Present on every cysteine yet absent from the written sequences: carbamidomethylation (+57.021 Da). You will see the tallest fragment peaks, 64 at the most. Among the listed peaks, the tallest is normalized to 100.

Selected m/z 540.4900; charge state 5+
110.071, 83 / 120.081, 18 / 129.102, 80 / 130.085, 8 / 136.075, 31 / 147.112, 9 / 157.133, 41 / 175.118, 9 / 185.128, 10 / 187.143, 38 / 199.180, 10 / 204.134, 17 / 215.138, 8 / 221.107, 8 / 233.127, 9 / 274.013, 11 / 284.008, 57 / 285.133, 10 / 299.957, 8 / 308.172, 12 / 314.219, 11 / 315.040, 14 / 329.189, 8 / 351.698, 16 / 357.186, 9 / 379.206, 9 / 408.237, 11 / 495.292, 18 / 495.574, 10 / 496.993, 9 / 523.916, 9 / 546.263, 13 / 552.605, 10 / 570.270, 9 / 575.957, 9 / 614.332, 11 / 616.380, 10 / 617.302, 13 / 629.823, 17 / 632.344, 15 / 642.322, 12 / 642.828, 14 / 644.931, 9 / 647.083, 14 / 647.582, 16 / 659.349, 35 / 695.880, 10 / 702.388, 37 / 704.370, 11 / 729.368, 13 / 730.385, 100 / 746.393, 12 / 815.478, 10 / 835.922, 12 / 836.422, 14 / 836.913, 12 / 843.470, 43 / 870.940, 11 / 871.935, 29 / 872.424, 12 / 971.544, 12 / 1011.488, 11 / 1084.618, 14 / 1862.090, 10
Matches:
- LAERPYIIAGLHFDQEVNHYKGK - probable, 90%
Mods: none
Molecular formula: C124H188N34O34
Theoretical neutral mass: 2697.4027 Da
Matched intensity: 56%
Backbone bonds with an ion: 11 of 22
Source protein: Ethanolamine-phosphate cytidylyltransferase (PCYT2, Q99447)
Fragment assignments: 110.071: imm(H); 120.081: imm(F); 129.102: y1-H2O; 130.085: y1-NH3; 136.075: imm(Y); 147.112: y1; 157.133: a2; 185.128: b2; 204.134: y2; 285.133: internal HF; 308.172: internal GLH; 314.219: y3-H2O; 357.186: b6-NH3++; 379.206: internal AGLH; 495.292: y4; 546.263: internal ERPY; 632.344: y5; 702.388: a6; 729.368: y6-NH3; 730.385: b6; 746.393: y6; 815.478: a7; 836.422: y14++; 843.470: b7; 871.935: y15++; 1084.618: b10

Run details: The sample originates from Homo sapiens. Proteins were subjected to digestion with trypsin. Peptides were fragmented with HCD.